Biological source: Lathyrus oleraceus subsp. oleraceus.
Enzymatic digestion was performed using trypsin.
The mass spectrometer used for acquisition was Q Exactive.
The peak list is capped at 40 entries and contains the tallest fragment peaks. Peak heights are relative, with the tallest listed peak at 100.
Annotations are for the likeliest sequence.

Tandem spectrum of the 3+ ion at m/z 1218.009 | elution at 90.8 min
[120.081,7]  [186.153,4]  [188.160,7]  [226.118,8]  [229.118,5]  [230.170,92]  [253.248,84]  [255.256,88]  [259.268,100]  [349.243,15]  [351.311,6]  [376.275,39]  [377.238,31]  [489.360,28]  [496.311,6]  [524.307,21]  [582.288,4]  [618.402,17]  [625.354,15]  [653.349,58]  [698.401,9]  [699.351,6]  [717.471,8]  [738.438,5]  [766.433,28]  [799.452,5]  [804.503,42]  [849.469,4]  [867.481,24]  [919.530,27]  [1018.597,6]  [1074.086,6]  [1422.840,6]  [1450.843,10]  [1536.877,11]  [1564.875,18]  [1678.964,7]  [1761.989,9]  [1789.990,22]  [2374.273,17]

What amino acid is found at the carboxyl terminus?
Lysine, written K.

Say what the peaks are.
y1 376.275; y2 489.360; y3 618.402; y4 717.471; y5 804.503; y6 919.530; y7 1018.597; b1 377.238; b2 524.307; b3 653.349; b4 766.433; b5 867.481; b8 1450.843; b9 1564.875; b11 1789.990; b16 2374.273; b5-H2O 849.469; a1 349.243; a2 496.311; a3 625.354; a4 738.438; a8 1422.840; a9 1536.877; a11 1761.989; int PQ 226.118; int DL 229.118; int PQLQD 582.288; int PEK[TMT6plex]N 698.401; immonium F 120.081; whole tag 230.170

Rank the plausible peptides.
[TMT6plex]-FFEITPEK[TMT6plex]NPQLQDLDIFVN[Deamidated]SVEIK[TMT6plex] 99%

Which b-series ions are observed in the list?
b1, b2, b3, b4, b5, b8, b9, b11 and b16.